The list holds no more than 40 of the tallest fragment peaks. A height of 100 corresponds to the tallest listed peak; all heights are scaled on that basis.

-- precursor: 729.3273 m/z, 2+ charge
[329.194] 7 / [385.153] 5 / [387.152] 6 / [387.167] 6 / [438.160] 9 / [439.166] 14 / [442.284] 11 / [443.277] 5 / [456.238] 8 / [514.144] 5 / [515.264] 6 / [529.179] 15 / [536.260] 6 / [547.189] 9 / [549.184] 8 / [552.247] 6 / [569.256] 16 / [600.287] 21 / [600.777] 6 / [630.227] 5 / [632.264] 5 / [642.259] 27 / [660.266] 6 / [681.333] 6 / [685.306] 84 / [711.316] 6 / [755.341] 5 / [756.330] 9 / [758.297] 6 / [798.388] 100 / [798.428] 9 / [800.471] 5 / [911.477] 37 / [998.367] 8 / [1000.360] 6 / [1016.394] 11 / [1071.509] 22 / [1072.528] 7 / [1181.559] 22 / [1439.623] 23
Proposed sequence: EEQC[+57.0215]ILY[+79.9663]LGPR [99%]
PTMs: carbamidomethylation on C4 and phosphorylation on Y7 | Elemental formula: C60H97N16O22PS | Matched intensity: 69% | Bonds covered: 7 of 10 | Organism: Homo sapiens | Measured neutral mass: 1456.640 Da | Order taken from the database: G9-R11
Identified fragments: 329.194: y3, 442.284: y4, 685.306: y5, 798.388: y6, 911.477: y7, 456.238: y7++, 1071.509: y8, 536.260: y8++, 600.287: y9++, 387.152: b3, 547.189: b4, 660.266: b5, 1016.394: b7, 529.179: b4-H2O, 642.259: b5-H2O, 755.341: b6-H2O, 756.330: b6-NH3, 998.367: b7-H2O, 515.264: int. QC[+57.0215]IL

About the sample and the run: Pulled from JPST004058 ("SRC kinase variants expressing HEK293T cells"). The sample was obtained from Homo sapiens. Sample details: strain: HEK293T; material: cell lysate; extract: TiO2 phosphopeptide enrichment. Enzyme: trypsin.